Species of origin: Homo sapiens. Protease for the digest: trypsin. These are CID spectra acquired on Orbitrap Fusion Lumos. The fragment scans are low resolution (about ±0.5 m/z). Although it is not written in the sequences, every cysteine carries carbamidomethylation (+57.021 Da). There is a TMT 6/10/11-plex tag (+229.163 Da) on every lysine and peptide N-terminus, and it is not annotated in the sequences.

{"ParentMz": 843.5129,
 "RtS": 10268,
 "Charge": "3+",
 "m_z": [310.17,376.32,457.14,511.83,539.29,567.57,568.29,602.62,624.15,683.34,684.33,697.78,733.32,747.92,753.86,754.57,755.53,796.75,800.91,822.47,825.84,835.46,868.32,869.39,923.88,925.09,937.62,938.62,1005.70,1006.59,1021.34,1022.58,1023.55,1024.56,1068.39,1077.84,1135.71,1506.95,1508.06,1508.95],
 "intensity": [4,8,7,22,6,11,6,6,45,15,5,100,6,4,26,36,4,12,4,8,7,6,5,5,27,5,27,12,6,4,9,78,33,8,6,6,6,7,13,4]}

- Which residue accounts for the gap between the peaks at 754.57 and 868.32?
  The residue mass of asparagine (N) is 114.04, which matches the gap of 113.75.

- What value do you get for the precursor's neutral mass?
  2527.517 Da, where the mass equals 3 times (m/z − 1.00728).

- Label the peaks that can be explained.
  697.78	b11^2+
1022.58	y8
624.15	b10^2+
754.57	y5
1023.55	y8 isotope
923.88	b16^2+
937.62	b7
753.86	b12^2+
511.83	y8^2+
683.34	y4
938.62	b7 isotope
796.75	y13^2+
567.57	b9^2+
376.32	y1
1506.95	b12
1135.71	y9
539.29	y2
568.29	y9^2+
1068.39	b19-H2O^2+
684.33	y4 isotope
868.32	y6
755.53	y5 isotope
747.92	y12^2+

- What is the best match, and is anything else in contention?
  ILPLTGIPVLFLPGNAGSYK (confidence 99%)

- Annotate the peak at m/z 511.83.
  m/z: 511.83 | Ion: y8^2+ | Description: the last 8 residues (PGNAGSYK), charge 2+